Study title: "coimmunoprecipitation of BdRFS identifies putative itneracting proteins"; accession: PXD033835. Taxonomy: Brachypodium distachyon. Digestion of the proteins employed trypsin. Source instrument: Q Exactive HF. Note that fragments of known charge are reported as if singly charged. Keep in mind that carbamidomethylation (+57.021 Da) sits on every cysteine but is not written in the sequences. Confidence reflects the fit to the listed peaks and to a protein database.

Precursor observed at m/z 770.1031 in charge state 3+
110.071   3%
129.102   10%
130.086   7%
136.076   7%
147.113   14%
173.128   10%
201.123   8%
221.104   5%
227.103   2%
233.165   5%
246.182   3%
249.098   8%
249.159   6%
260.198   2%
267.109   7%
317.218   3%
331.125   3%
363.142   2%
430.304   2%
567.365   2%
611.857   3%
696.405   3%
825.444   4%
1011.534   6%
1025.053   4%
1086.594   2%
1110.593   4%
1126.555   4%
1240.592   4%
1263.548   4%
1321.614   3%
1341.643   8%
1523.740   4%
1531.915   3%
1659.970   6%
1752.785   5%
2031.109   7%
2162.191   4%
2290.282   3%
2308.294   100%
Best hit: IFPRPTSGPLRPIVQCQTLK - fairly confident
Modifications: only the fixed ones
Formula: C104H174N30O27S
Bonds covered: 5 of 19
Observed mass: 2307.287 Da
Stretches of unproven order: I1-R11, P12-V14, C16-T18
Interpreted peaks:
129.102: y1-H2O
130.086: y1-NH3
147.113: y1
233.165: a2
260.198: y2
611.857: b11++
1025.053: b18++
1086.594: y9
1531.915: b14
1659.970: b15
2031.109: b18-H2O
2162.191: b19
2308.294: precursor